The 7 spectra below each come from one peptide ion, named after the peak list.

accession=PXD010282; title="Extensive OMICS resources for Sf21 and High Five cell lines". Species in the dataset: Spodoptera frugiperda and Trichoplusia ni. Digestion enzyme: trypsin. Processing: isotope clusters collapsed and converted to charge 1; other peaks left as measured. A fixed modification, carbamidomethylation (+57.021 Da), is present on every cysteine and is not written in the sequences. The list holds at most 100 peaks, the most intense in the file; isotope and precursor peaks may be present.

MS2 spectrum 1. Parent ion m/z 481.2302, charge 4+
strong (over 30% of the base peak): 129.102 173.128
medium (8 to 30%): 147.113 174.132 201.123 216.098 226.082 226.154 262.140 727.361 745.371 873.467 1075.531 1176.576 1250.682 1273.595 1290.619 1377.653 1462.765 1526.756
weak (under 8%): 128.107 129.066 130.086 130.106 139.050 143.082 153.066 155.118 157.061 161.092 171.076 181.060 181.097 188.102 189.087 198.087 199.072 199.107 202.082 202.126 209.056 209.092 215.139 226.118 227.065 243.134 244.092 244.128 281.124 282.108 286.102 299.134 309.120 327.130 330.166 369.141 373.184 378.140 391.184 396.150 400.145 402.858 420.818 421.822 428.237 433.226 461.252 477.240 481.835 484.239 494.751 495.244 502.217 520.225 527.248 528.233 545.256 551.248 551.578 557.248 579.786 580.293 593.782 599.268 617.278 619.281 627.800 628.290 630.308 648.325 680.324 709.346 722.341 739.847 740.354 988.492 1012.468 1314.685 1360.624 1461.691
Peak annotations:
147.113 y1 +K
262.140 y2 +D
391.184 y3 +E
520.225 y4 +E
648.325 y5 +K
745.371 y6 +P
873.467 y7 +K
988.492 y8 +D
494.751 y8++
1075.531 y9 +S
1176.576 y10 +T
1290.619 y11 +N
1377.653 y12 +S
739.847 y13++ +T
201.123 b2 +SL
330.166 b3 +E
545.256 b5 +NT
129.102 y1-H2O
130.086 y1-NH3
244.128 y2-H2O
502.217 y4-H2O
630.308 y5-H2O
727.361 y6-H2O
428.237 y7-H2O++
579.786 y10-H2O++
1273.595 y11-NH3
1360.624 y12-NH3
680.324 y12-H2O++
527.248 b5-H2O
528.233 b5-NH3
173.128 a2
161.092 int TS-CO
171.076 int TS-H2O
188.102 int NT-CO
189.087 int TS
198.087 int NT-H2O
202.082 int SN
215.139 int LE-CO
216.098 int NT
226.082 int EN-H2O
226.154 int KP
243.134 int LE
244.092 int EN
484.239 int PKEE
599.268 int PKEED
130.106 y1-H2O 13C
174.132 a2 13C
202.126 b2 13C
740.354 y13++ 13C
Rank 1: SLENTSNTSDKPKEEDK
Match confidence: 99%
Chemical formula: C77H128N22O35; Bond coverage: 15 of 16; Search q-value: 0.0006; Observed mass: 1920.892 Da; Order not shown by the fragments: S1-L2

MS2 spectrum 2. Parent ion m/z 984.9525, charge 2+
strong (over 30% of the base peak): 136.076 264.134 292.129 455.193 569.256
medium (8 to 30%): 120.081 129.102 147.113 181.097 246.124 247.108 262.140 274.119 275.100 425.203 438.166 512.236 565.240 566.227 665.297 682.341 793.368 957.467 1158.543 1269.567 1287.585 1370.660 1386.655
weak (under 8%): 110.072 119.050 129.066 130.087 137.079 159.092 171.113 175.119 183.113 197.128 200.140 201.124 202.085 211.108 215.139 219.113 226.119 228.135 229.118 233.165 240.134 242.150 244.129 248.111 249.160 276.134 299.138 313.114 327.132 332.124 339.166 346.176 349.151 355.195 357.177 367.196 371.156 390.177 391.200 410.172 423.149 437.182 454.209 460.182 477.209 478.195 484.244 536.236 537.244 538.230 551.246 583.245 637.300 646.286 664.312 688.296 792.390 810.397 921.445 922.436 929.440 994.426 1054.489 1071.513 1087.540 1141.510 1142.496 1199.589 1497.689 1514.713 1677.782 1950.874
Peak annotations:
147.113 y1 +K
262.140 y2 +D
425.203 y3 +Y
512.236 y4 +S
569.256 y5 +G
682.341 y6 +L
810.397 y7 +Q
957.467 y8 +F
1071.513 y9 +N
1158.543 y10 +S
1386.655 y12 +VE
1514.713 y13 +Q
1677.782 y14 +Y
292.129 b2 +QY
455.193 b3 +Y
129.102 y1-H2O
130.087 y1-NH3
244.129 y2-H2O
551.246 y5-H2O
792.390 y7-H2O
793.368 y7-NH3
1054.489 y9-NH3
1497.689 y13-NH3
274.119 b2-H2O
275.100 b2-NH3
437.182 b3-H2O
438.166 b3-NH3
565.240 b4-H2O
566.227 b4-NH3
664.312 b5-H2O
665.297 b5-NH3
994.426 b8-H2O
264.134 a2
171.113 int LG
200.140 int QV-CO
201.124 int VE-CO
211.108 int VE-H2O
228.135 int QV
229.118 int VE
242.150 int QL
276.134 int FQ
299.138 int YY-CO
327.132 int YY
339.166 int QVE-H2O
349.151 int SNF
357.177 int QVE
390.177 int NFQ
391.200 int YQV
423.149 int GSYD
477.209 int SNFQ
478.195 int ESNF
120.081 imm. F
136.076 imm. Y
137.079 imm. Y 13C
Rank 1: QYYQVESNFQLGSYDK
Match confidence: 99%
Chemical formula: C89H125N21O30; Bond coverage: 13 of 15; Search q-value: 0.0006; From protein: Acetyl-CoA carboxylase isoform X1 (LOC118280471, A0A9R0E1S2); Organism: Spodoptera frugiperda; Observed mass: 1967.890 Da; Order not shown by the fragments: Q1-Y2, V5-E6

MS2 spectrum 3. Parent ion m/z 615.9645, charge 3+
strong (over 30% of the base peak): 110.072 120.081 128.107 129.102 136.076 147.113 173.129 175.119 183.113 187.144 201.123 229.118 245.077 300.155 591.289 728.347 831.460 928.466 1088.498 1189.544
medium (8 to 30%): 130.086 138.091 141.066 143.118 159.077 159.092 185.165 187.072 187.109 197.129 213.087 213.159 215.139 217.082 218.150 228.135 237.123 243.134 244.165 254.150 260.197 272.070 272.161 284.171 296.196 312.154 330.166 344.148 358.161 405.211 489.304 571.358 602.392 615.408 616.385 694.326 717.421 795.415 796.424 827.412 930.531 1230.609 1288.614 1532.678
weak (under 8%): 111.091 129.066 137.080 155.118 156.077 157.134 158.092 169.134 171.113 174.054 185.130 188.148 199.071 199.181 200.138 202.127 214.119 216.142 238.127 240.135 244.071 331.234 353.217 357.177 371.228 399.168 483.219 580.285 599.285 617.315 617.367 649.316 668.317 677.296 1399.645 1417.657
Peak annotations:
175.119 y1 +R
405.211 y3 +TE
591.289 y4 +W
728.347 y5 +H
827.412 y6 +V
928.466 y7 +T
1088.498 y8 +C
1189.544 y9 +T
1288.614 y10 +V
1417.657 y11 +E
1532.678 y12 +D
201.123 b2 +VT
158.092 y1-NH3
1399.645 y11-H2O
183.113 b2-H2O
296.196 b3-H2O
173.129 a2
312.154 int TLD-H2O
330.166 int TLD
344.148 int DEV
358.161 int LDE
110.072 imm. H
159.092 imm. W
202.127 b2 13C
Rank 1: VTLDEVTCTVHWTER
Match confidence: 99%
Chemical formula: C79H124N22O27S; Bond coverage: 12 of 14; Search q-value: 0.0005; Observed mass: 1844.872 Da; Order not shown by the fragments: V1-T2, T13-E14

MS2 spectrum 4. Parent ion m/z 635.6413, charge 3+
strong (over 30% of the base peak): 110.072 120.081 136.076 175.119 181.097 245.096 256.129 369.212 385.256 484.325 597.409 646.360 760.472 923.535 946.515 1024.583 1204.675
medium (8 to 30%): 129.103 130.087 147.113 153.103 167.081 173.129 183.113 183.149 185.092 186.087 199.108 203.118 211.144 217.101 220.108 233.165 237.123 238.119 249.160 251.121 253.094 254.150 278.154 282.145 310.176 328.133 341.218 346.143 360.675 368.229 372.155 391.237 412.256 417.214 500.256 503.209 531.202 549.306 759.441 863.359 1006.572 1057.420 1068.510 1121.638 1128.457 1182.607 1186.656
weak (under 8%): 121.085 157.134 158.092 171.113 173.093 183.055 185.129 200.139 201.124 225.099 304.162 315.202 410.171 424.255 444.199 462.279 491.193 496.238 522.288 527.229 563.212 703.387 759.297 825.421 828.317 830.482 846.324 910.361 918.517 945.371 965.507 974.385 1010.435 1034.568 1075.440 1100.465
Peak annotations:
147.113 y1 +K
278.154 y2 +M
391.237 y3 +L
462.279 y4 +A
549.306 y5 +S
646.360 y6 +P
759.441 y7 +L
830.482 y8 +A
531.202 b4
759.297 b6 +PM
846.324 b7 +S
974.385 b8 +Q
1075.440 b9 +T
129.103 y1-H2O
130.087 y1-NH3
828.317 b7-H2O
1057.420 b9-H2O
1128.457 b10-H2O
251.121 a2
503.209 a4
238.119 int PSA-H2O
256.129 int PSA
369.212 int ALPS
500.256 int PSALM
110.072 imm. H
120.081 imm. F
121.085 imm. F 13C
Rank 1: FMDHPMSQTALPSALMK
Match confidence: 99%
Chemical formula: C83H133N21O24S3; Bond coverage: 12 of 16; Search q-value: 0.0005; Observed mass: 1903.902 Da; Order not shown by the fragments: F1-H4, P5-M6

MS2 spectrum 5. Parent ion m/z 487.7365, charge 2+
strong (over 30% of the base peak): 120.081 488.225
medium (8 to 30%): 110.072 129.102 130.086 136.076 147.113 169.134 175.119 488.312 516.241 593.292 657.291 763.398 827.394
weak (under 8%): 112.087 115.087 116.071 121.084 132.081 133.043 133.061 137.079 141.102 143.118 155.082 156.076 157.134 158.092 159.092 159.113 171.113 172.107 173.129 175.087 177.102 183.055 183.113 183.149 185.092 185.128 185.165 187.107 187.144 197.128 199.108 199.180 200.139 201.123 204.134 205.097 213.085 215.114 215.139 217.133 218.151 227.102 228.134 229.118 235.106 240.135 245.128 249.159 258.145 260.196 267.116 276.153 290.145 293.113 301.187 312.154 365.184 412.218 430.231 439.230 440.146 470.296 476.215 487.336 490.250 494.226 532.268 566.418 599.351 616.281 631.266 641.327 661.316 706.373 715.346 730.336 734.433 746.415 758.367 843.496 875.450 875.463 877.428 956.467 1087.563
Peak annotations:
147.113 y1 +K
218.151 y2 +A
365.184 y3 +M[+15.9949]
494.226 y4 +E
657.291 y5 +Y
827.394 y7 +GI
205.097 b2 +FG
129.102 y1-H2O
130.086 y1-NH3
200.139 y2-H2O
201.123 y2-NH3
301.187 y3-CH4SO
430.231 y4-CH4SO
476.215 y4-H2O
593.292 y5-CH4SO
706.373 y6-CH4SO
763.398 y7-CH4SO
177.102 a2
440.146 int YEM[+15.9949]
120.081 imm. F
136.076 imm. Y
121.084 imm. F 13C
137.079 imm. Y 13C
Rank 1: FGIYEM[+15.9949]AK
Match confidence: 99%
Chemical formula: C45H67N9O13S; Bond coverage: 7 of 7; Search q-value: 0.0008; Observed mass: 973.458 Da; Order not shown by the fragments: none

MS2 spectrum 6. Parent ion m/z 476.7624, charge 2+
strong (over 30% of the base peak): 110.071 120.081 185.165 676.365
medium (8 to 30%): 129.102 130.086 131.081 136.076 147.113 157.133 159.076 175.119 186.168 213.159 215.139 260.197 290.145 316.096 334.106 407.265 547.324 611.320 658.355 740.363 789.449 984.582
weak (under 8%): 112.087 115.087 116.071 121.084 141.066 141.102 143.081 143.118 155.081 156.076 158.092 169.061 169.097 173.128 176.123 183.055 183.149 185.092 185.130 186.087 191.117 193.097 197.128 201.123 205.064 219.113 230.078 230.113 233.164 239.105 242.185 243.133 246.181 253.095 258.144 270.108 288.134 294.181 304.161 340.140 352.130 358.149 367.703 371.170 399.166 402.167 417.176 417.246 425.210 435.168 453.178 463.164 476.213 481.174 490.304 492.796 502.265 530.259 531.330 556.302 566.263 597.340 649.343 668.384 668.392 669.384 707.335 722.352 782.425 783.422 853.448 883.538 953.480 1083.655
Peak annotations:
147.113 y1 +K
260.197 y2 +L
407.265 y3 +F
611.320 y5 +GM[+15.9949]
740.363 y6 +E
853.448 y7 +I
213.159 b2 +VI
129.102 y1-H2O
130.086 y1-NH3
242.185 y2-H2O
490.304 y4-CH4SO
547.324 y5-CH4SO
676.365 y6-CH4SO
722.352 y6-H2O
789.449 y7-CH4SO
185.165 a2
316.096 int EGM[+15.9949]-H2O
334.106 int EGM[+15.9949]
352.130 int GM[+15.9949]F
481.174 int EGM[+15.9949]F
120.081 imm. F
121.084 imm. F 13C
186.168 a2 13C
Rank 1: VIEGM[+15.9949]FLK
Match confidence: 99%
Chemical formula: C44H73N9O12S; Bond coverage: 6 of 7; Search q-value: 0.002; Observed mass: 951.510 Da; Order not shown by the fragments: G4-M5

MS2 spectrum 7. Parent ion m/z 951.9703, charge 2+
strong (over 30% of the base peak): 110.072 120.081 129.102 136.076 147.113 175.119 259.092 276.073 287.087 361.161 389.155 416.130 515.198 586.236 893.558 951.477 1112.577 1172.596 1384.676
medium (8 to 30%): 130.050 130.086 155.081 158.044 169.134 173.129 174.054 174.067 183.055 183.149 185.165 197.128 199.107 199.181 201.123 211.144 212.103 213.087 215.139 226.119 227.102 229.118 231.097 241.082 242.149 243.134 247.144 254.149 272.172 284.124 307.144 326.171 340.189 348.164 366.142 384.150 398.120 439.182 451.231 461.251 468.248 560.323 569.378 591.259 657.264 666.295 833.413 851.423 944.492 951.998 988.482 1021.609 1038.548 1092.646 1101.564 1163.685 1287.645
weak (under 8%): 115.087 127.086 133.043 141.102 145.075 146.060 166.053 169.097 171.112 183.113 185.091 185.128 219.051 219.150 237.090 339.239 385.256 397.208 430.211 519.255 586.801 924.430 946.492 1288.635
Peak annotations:
175.119 y1 +R
451.231 y3 +FE
851.423 y7
988.482 y8 +H
1101.564 y9 +L
1287.645 y10 +W
201.123 b2 +SI
833.413 y7-H2O
183.113 b2-H2O
173.129 a2
110.072 imm. H
120.081 imm. F
Rank 1: SITENAWLHLATDFER
Match confidence: 90%
Chemical formula: C85H127N23O27; Bond coverage: 7 of 15; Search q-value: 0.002; Observed mass: 1901.926 Da; Order not shown by the fragments: S1-I2, T3-A6, L10-D13, F14-E15